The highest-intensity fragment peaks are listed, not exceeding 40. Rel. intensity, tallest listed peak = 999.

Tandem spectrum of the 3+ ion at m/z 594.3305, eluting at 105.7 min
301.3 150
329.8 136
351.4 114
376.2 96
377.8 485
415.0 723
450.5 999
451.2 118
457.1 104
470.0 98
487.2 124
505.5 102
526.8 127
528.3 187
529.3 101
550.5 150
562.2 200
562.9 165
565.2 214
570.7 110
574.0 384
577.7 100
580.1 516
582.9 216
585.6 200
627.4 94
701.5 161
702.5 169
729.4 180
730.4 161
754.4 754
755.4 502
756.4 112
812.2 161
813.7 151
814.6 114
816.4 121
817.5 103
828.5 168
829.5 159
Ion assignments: 301.3 = b1+, 377.8 = y8++, 415.0 = b6++, 450.5 = b7++, 487.2 = b3+, 505.5 = b8-H2O++, 526.8 = y11++, 562.9 = b9++, 729.4 = b5+, 754.4 = y8+, 828.5 = b6+
Match: [TMT6plex]-AVSLEVAQPGPSSGPR (prob. 0.70)
Precursor neutral mass: 1779.970 Da

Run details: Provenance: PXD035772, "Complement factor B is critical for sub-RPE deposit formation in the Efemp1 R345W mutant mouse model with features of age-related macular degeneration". Taxonomy: Mus musculus. Digest: trypsin. These are CID spectra acquired on Orbitrap Fusion Lumos. Fragment masses are of low resolution, good to about 0.5 m/z.